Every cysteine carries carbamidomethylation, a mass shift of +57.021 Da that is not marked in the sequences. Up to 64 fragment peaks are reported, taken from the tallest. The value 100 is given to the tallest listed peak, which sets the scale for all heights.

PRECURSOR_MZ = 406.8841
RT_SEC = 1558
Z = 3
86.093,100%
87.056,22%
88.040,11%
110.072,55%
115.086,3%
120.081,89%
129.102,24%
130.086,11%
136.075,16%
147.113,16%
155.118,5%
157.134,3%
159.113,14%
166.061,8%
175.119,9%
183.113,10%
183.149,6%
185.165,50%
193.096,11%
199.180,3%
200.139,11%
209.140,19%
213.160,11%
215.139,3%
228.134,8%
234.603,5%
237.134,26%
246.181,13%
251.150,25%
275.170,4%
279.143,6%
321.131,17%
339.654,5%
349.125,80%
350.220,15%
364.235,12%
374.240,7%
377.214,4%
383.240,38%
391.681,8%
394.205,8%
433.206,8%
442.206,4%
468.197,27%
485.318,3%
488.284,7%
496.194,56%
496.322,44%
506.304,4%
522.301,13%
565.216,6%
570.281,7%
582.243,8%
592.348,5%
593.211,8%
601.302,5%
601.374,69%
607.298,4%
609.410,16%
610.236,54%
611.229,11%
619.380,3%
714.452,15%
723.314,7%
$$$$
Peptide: HD[Dehydrated]GGFNIIHVK
Confidence in the match: 0.85
Alternatives: other, probability 0.15
Modifications: dehydration on D2; Precursor mass error: -0.1 ppm; Bonds covered: 7 of 10; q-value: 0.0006; Source protein: 40S ribosomal protein S4 (SMACR_05267, A0A8S9A292); Protein's organism: Sordaria macrospora; Residues whose order the peaks leave open: H1-G4
Labelled peaks:
imm(F): 120.081
b4: 349.125
b5: 496.194
imm(H): 110.072
b6: 610.236
y4: 496.322
y3: 383.240
a5: 468.197
internal HV: 237.134
internal IH: 251.150
y1-H2O: 129.102
imm(N): 87.056
internal HV-CO: 209.140
a4: 321.131
y5: 609.410
y1: 147.113
internal IHV: 350.220
y2: 246.181
internal IIH: 364.235
y1-NH3: 130.086
internal NI-CO: 200.139
a6: 582.243
b6-NH3: 593.211
b4-H2O^2+: 166.061
internal NI: 228.134
internal FNII: 488.284
b7: 723.314

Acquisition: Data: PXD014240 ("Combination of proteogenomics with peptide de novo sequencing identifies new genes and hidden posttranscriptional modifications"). Source organism: Sordaria macrospora. Proteolysis: trypsin.